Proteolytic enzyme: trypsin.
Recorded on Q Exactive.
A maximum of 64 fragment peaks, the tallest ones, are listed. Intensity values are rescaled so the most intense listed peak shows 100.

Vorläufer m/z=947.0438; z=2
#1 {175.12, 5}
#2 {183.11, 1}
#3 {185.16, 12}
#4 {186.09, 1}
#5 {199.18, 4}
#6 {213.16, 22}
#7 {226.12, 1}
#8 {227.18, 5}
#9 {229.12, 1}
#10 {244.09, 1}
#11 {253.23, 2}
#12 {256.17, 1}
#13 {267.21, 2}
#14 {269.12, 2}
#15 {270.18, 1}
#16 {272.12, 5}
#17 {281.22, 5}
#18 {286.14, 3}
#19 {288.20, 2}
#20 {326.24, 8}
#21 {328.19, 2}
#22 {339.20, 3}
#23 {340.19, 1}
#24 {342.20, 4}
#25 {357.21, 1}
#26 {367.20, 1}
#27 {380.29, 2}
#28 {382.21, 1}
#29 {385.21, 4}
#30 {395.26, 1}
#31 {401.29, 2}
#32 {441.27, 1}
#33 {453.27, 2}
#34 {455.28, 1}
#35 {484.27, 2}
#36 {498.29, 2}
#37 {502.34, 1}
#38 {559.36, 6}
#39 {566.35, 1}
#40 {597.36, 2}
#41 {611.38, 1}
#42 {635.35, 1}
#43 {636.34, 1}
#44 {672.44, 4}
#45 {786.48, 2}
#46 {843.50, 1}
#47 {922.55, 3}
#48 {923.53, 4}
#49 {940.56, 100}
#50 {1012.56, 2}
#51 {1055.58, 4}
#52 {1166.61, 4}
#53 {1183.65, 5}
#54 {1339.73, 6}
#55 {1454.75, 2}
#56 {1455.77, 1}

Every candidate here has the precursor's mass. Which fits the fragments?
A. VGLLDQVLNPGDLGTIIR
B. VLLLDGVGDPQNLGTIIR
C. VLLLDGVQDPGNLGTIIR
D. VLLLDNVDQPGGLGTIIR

C, namely VLLLDGVQDPGNLGTIIR. The counts of b and y ions that match are 9 for A, 13 for B, 16 for C and 11 for D.

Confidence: secure, 99%
Explained peaks: 175.12 y1; 185.16 a2; 199.18 int LL-CO; 213.16 b2; 227.18 int LL; 229.12 int LD; 244.09 int QD; 269.12 int PGN; 272.12 int DGV; 286.14 int LDG; 288.20 y2; 326.24 b3; 342.20 int LLD; 382.21 int PGNL; 385.21 int LDGV; 401.29 y3; 455.28 int LLLD; 502.34 y4; 559.36 y5; 611.38 b6; 672.44 y6; 786.48 y7; 843.50 y8; 922.55 y9-H2O; 923.53 y9-NH3; 940.56 y9; 1055.58 y10; 1166.61 y11-NH3; 1183.65 y11; 1339.73 y13; 1454.75 y14